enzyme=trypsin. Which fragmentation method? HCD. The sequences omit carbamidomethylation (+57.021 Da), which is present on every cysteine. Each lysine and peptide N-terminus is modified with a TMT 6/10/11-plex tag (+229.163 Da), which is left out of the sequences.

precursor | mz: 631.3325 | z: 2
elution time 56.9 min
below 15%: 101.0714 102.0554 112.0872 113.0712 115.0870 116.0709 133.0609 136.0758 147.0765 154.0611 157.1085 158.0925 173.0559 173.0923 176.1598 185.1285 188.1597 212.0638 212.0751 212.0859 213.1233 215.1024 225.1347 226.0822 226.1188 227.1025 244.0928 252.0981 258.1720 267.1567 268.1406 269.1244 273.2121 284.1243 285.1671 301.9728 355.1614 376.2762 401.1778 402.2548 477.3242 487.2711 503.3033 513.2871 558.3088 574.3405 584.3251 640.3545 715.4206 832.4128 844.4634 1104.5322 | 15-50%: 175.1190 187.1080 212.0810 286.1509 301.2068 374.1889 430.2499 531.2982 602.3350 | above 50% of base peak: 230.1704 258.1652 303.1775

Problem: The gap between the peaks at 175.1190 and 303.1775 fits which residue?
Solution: A gap of 128.0585 fits glutamine (Q), residue mass 128.0586.

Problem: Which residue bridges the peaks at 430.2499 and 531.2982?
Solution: It works out to 101.0483, which fits threonine (T) (residue mass 101.0477).

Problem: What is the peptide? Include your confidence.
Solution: AETALEDQR (almost certain)

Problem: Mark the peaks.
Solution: y2 303.18; cleaved tag 230.17; y1 175.12; b4 602.34; b3 531.30; y2-NH3 286.15; b2 430.25; b1 301.21; y1-NH3 158.09; a1 273.21; imm(R-NH3) 112.09; a2 402.25; a4 574.34; DQ internal 244.09; y2-H2O 285.17; b5 715.42; a3 503.30; b4-H2O 584.33; y1-H2O 157.11; TA internal 173.09; y3-NH3 401.18; b3-H2O 513.29; b6 844.46; AL internal 185.13; imm(Q) 101.07; imm(E) 102.06; y7 832.41

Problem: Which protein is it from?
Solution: FI01414p (Mtr3, Q9VW53), residues 288 to 296.

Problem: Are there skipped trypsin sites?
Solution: Missed sites: 0.

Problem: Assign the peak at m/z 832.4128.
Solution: At m/z 832.4128 the ion is y7, which denotes the last 7 residues (TALEDQR), charge 1+.

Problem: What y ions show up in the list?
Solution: y1, y2 and y7.